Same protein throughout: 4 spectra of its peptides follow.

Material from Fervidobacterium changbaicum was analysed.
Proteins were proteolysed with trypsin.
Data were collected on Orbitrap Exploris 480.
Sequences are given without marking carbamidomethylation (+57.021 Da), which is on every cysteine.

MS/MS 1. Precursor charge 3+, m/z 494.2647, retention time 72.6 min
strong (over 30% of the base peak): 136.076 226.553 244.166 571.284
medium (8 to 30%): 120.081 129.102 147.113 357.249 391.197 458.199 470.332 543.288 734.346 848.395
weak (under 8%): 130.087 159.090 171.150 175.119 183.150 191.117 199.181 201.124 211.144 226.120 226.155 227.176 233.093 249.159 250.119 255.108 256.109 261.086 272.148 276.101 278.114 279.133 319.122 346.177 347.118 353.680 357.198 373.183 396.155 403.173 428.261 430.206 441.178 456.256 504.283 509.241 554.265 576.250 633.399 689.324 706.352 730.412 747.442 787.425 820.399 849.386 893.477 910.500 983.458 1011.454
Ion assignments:
  129.102 y1-H2O+
  130.087 y1-NH3+
  136.076 imm Y
  147.113 y1+
  183.150 internal-LP-CO
  199.181 internal-LL-CO
  211.144 internal-LP
  226.155 y2-H2O+
  227.176 internal-LL
  244.166 y2+
  250.119 internal-YN-CO
  255.108 b2-NH3+
  278.114 internal-YN
  357.249 y3+
  373.183 a3+
  391.197 internal-LYN
  430.206 a4+
  441.178 b4-NH3+
  456.256 internal-REGL
  458.199 b4+
  470.332 y4+
  504.283 internal-NYLL
  543.288 a5+
  554.265 internal-LYNY
  571.284 b5+
  633.399 y5+
  706.352 a6+
  730.412 y6-NH3+
  734.346 b6+
  747.442 y6+
  820.399 a7+
  848.395 b7+
  893.477 y7-NH3+
  910.500 y7+
  983.458 a8+
  1011.454 b8+
Best candidate: DREGLYNYLLPK
Assignment confidence: secure
Also possible: none in contention

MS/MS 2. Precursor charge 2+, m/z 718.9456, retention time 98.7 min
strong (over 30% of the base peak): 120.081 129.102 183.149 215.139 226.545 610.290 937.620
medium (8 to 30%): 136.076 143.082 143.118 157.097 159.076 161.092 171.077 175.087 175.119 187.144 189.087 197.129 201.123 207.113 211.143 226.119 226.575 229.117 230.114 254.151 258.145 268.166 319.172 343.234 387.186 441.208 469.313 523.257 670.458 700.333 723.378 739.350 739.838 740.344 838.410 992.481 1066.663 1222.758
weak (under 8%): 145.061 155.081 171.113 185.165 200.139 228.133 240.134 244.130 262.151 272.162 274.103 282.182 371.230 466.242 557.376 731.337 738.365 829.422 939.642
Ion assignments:
  175.119 y1+
  187.144 a2+
  197.129 b2-H2O+
  215.139 b2+
  240.134 internal-TGV-H2O
  254.151 b3-H2O+
  258.145 internal-TGV
  268.166 internal-PGI
  272.162 b3+
  343.234 a4+
  371.230 b4+
  387.186 internal-TGVE
  469.313 y9++
  557.376 y5+
  670.458 y6+
  937.620 y9+
  1066.663 y10+
  1222.758 y12+
Best candidate: LTGVEPGIIGLVLR
Assignment confidence: secure
Also possible: none in contention

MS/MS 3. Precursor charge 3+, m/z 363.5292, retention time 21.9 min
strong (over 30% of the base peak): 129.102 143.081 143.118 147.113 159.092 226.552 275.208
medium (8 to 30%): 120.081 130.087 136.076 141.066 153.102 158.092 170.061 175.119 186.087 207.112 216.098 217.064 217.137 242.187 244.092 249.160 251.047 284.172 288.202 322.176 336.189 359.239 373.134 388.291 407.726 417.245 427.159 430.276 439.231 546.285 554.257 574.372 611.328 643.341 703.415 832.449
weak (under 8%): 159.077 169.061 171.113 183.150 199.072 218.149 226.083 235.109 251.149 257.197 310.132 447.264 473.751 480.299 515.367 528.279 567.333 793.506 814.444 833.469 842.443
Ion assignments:
  129.102 y1-H2O+
  130.087 y1-NH3+
  143.081 b2+
  147.113 y1+
  159.092 imm W
  257.197 y2-H2O+
  275.208 y2+
  373.134 internal-NEE
  388.291 y3+
  407.726 y6-H2O++
  473.751 y7++
  574.372 y4+
  703.415 y5+
  814.444 y6-H2O+
  832.449 y6+
Best candidate: AANEEWIKK
Assignment confidence: secure
Also possible: none in contention

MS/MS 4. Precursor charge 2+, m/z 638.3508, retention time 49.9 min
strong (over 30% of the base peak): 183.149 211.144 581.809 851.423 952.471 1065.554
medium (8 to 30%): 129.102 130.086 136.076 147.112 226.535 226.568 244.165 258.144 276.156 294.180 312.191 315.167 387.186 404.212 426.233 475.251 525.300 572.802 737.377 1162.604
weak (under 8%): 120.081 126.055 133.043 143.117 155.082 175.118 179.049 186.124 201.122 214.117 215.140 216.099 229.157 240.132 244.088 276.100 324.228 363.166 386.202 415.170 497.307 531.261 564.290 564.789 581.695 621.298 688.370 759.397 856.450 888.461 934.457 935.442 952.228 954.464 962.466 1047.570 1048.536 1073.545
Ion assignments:
  129.102 y1-H2O+
  130.086 y1-NH3+
  136.076 imm Y
  147.112 y1+
  183.149 a2+
  186.124 internal-NV-CO
  211.144 b2+
  214.117 internal-NV
  215.140 internal-LT
  216.099 internal-TN
  258.144 y2-H2O+
  276.156 y2+
  294.180 internal-PLT-H2O
  312.191 internal-PLT
  315.167 internal-TNV
  324.228 b3+
  363.166 internal-YAQ
  386.202 y3-H2O+
  387.186 y3-NH3+
  404.212 y3+
  426.233 internal-PLTN
  475.251 y4+
  525.300 internal-PLTNV
  572.802 y10-H2O++
  581.809 y10++
  737.377 y6+
  851.423 y7+
  934.457 y8-H2O+
  935.442 y8-NH3+
  952.471 y8+
  1048.536 y9-NH3+
  1065.554 y9+
  1162.604 y10+
Best candidate: IPLTNVYAQEK
Assignment confidence: secure
Also possible: none in contention

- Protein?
  Methyl-accepting transducer domain-containing protein (CBS1_04160, A0ABX5QRG9).

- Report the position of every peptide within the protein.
  AANEEWIKK (36-44), DREGLYNYLLPK (84-95), LTGVEPGIIGLVLR (146-159), IPLTNVYAQEK (266-276).

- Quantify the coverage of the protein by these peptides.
  Residues covered: 46; residues in the protein: 557; coverage: 8%.